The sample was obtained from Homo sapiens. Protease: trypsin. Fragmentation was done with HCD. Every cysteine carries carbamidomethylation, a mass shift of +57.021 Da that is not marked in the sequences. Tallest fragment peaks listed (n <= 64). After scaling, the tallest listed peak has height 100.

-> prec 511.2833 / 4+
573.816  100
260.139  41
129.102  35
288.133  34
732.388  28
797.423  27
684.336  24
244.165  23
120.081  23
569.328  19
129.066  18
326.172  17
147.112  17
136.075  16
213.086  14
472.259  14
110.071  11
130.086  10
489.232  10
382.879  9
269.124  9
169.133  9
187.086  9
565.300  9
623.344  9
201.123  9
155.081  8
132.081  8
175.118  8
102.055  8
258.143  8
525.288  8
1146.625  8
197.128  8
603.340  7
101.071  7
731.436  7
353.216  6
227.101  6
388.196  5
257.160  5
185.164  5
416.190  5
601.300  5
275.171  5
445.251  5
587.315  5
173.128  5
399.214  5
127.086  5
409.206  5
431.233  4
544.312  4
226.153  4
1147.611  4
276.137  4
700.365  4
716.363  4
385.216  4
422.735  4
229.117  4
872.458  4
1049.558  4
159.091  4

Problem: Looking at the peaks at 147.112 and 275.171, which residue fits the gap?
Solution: Measured gap 128.059 versus residue mass 128.059: a match to glutamine (Q).

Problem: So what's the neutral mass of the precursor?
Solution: The neutral mass is 2041.104 Da, from (m/z − 1.00728) × 4.

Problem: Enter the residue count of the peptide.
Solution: 18 amino acid residues.

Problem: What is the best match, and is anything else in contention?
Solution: M(+15.99)KPVPDLVPGNFKSQLQK
Confidence: 0.99

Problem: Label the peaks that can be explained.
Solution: 147.112 y1 | 275.171 y2 | 603.340 y5 | 731.436 y6 | 525.288 y9 2+ | 1146.625 y10 | 573.816 y10 2+ | 382.879 y10 3+ | 623.344 y11 2+ | 276.137 b2 | 472.259 b4 | 684.336 b6 | 797.423 b7 | 399.214 b7 2+ | 129.102 y1-H2O | 130.086 y1-NH3 | 257.160 y2-H2O | 258.143 y2-NH3 | 565.300 y10-NH3 2+ | 269.124 int. PGN | 326.172 int. PDL | 409.206 int. PVPD | 416.190 int. PGNF | 101.071 immonium Q | 120.081 immonium F

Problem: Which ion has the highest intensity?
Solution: The ion at m/z 573.816 is y10 2+, corresponding to the last 10 residues (PGNFKSQLQK), charge 2+.

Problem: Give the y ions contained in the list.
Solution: y1, y2, y5, y6, y9, y10 and y11.